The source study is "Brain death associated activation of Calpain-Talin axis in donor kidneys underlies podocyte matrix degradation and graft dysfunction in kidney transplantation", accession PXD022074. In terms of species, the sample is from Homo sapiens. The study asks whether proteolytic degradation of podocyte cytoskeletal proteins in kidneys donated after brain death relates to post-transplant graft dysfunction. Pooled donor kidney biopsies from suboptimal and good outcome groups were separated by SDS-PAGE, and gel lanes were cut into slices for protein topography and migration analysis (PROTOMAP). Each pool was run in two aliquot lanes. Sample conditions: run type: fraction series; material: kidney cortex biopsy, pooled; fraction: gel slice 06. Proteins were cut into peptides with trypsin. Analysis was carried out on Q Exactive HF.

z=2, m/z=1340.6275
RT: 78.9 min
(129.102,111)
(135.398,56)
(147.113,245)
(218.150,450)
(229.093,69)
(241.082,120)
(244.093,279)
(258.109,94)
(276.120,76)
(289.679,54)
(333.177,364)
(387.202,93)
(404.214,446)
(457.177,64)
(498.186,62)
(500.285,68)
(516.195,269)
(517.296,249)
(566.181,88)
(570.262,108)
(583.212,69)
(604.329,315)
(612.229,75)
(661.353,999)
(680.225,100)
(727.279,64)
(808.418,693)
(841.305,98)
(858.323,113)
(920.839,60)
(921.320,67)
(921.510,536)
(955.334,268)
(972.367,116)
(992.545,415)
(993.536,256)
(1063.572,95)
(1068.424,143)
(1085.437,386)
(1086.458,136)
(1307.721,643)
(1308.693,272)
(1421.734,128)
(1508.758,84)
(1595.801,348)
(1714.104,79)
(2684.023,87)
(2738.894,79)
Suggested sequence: [Acetyl]-TDQENNNNISSNPFAALFGSLADAK
Probability correct: 0.99
Chemical formula: C114H174N32O43; Calculated monoisotopic mass: 2679.2413 Da; Mass error: -0.3 ppm; Bond coverage: 18 of 24; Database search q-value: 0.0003; Organism: Homo sapiens; Neutral mass: 2679.240 Da; Residues the ladder does not order: T1-E4, P13-F14
Marked peaks: 129.10 y1-H2O; 147.11 y1; 218.15 y2; 229.09 internal NN; 241.08 b2-H2O; 244.09 internal DQ; 258.11 internal QE; 333.18 y3; 387.20 internal PFAA; 404.21 y4; 457.18 internal NNNN; 498.19 b4-H2O; 500.29 internal PFAAL; 516.20 b4; 517.30 y5; 604.33 y6; 612.23 b5-H2O; 661.35 y7; 808.42 y8; 841.31 b7-NH3; 858.32 b7; 921.51 y9; 955.33 b8-NH3; 972.37 b8; 992.55 y10; 1063.57 y11; 1068.42 b9-NH3; 1085.44 b9; 1307.72 y13; 1421.73 y14; 1508.76 y15; 1595.80 y16